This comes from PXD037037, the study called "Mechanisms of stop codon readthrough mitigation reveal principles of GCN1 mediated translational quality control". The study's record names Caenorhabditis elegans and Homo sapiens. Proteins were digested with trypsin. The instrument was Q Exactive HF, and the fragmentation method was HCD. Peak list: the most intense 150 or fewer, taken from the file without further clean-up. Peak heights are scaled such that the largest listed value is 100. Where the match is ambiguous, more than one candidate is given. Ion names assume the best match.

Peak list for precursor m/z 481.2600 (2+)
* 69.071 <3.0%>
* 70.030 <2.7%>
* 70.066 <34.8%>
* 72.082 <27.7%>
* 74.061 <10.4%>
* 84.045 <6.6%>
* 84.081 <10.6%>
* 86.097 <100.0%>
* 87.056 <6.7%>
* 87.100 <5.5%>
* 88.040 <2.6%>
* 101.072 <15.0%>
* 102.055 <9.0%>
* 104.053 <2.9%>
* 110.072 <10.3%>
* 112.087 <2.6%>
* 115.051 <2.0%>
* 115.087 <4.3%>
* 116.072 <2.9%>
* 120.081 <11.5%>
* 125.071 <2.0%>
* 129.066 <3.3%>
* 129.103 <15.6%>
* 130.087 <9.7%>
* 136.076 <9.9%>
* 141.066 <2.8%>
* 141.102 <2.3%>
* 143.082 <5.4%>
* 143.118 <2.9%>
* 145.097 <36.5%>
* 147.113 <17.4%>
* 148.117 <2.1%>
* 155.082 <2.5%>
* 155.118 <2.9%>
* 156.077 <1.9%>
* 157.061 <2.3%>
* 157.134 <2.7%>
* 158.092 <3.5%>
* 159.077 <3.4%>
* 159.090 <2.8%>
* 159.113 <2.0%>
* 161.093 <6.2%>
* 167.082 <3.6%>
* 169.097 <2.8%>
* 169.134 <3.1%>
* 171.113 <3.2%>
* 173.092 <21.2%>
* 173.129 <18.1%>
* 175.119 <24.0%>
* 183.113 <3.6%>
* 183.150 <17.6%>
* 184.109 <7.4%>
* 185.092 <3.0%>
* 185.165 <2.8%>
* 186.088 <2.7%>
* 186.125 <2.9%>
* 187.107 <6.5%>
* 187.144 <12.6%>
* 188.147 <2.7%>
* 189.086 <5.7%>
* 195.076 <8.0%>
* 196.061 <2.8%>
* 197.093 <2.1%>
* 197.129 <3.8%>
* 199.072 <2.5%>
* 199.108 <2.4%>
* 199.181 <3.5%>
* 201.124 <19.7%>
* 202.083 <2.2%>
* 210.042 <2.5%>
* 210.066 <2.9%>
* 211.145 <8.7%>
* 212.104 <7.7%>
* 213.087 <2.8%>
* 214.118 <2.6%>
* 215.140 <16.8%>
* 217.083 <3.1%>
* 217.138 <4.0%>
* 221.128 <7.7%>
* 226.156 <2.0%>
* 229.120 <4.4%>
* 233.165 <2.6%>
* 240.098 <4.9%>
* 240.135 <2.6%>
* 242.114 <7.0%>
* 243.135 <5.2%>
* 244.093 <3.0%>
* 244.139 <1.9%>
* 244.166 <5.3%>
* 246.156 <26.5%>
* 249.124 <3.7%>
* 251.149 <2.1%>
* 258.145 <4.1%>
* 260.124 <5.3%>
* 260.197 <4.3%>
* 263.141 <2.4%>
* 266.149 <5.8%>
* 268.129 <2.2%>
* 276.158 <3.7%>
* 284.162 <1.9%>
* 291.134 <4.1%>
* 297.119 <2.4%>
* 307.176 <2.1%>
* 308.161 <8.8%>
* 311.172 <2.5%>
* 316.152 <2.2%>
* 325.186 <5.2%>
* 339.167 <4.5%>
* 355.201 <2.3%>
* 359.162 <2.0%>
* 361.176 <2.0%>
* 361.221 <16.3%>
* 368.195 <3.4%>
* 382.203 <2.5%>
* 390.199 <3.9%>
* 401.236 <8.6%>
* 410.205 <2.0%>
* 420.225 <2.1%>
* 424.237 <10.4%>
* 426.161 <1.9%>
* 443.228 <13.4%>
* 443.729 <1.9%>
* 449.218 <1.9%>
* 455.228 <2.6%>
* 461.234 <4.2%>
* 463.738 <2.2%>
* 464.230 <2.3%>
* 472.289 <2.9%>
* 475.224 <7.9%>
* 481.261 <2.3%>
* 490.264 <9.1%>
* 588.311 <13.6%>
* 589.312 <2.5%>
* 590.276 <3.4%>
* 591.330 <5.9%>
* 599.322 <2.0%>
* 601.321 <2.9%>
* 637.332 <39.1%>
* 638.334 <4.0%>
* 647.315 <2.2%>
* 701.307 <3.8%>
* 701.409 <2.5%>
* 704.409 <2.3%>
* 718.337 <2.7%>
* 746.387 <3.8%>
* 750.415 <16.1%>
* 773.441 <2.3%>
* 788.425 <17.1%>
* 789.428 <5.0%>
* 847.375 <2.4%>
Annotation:
y1 +R	175.119
y2 +K[+58.0055]	361.221
y3 +E	490.264
y4 +F	637.332
y5 +L	750.415
y6^2+ +P	424.237
b2 +NP	212.104
b3 +L	325.186
y1-NH3	158.092
b2-NH3	195.076
b3-H2O	307.176
b3-NH3	308.161
b4-NH3	455.228
a1	87.056
a2	184.109
p^2+	481.261
Imm-P	70.066
Imm-E-H2O	84.045
Imm-L/I	86.097
Imm-E	102.055
Imm-R-NH3	112.087
Imm-F	120.081
Imm-L/I isotope	87.100
y4 isotope	638.334
Peptide call: NPLFEK[+58.0055]R
Estimated confidence: medium
Precursor neutral mass: 960.505 Da